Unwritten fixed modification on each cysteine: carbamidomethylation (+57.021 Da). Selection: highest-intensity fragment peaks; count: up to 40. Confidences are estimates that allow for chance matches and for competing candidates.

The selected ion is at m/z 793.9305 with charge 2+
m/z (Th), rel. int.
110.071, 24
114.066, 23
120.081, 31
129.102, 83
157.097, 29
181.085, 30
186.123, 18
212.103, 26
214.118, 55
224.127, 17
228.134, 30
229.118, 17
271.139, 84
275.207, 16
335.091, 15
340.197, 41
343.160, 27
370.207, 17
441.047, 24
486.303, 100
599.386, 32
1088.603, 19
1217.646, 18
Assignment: (+43.01)-LGGVEFNIDLPNKK
Chance of being right: 0.85
PTMs: carbamylation on the N-terminus; Theoretical neutral mass: 1585.8464 Da; Share of listed intensity explained: 83%; Backbone bonds with an ion: 8 of 13; Protein match: Copper transport protein ATOX1 (Atox1, Q9WUC4); Neutral mass: 1585.846 Da; Residues the ladder does not order: F6-D9, P11-N12
Explained peaks: y2 = 275.207, y4 = 486.303, y5 = 599.386, y9 = 1088.603, y10 = 1217.646, b1 = 157.097, b2 = 214.118, b3 = 271.139, b4 = 370.207, a1 = 129.102, a2 = 186.123, internal PN = 212.103, internal NI = 228.134, internal VE = 229.118, internal PNK = 340.197, internal NID = 343.160, imm(F) = 120.081

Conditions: Derived from Rattus norvegicus. Recorded for this sample: method: nanoLC-MS/MS, data-dependent acquisition, label-free. The proteins underwent trypsin digestion.